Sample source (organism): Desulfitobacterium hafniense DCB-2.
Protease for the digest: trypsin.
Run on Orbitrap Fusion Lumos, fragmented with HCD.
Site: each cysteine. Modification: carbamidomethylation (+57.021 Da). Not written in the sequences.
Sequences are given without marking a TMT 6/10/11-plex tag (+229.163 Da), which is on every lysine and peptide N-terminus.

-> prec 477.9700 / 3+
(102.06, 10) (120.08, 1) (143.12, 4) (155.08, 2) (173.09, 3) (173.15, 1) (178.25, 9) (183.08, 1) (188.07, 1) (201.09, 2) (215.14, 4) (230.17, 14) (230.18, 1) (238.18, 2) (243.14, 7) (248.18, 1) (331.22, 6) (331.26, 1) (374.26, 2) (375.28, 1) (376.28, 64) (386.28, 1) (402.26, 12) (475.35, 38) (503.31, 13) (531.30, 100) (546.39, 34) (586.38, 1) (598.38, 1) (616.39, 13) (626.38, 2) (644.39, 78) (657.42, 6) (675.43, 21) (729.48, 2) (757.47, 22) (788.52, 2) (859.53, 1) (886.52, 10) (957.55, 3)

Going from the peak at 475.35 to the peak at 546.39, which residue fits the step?
That is a gap of 71.04, so it matches alanine (A) (residue mass 71.04).

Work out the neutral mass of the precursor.
1430.888 Da, calculated as (m/z − 1.00728) × 3.

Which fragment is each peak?
y1 +K at 376.28, y2 +V at 475.35, y2++ at 238.18, y3 +A at 546.39, y4 +E at 675.43, y5 +L at 788.52, b1 +T at 331.22, b2 +A at 402.26, b3 +E at 531.30, b4 +I at 644.39, b5 +L at 757.47, b6 +E at 886.52, b7 +A at 957.55, y4-H2O at 657.42, b4-H2O at 626.38, a2 at 374.26, a3 at 503.31, a4 at 616.39, a5 at 729.48, int. AE-CO at 173.09, int. AE-H2O at 183.08, int. AE at 201.09, int. EI-CO at 215.14, int. EI at 243.14, imm(E) at 102.06, tag ion at 230.17

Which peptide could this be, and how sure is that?
TAEILEAVK
Confidence: 99%
Other possibilities: n/a

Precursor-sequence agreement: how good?
Theoretical m/z 477.9656; mass error +9.2 ppm.

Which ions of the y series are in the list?
y1, y2, y3, y4 and y5.

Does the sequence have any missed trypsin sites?
No missed sites.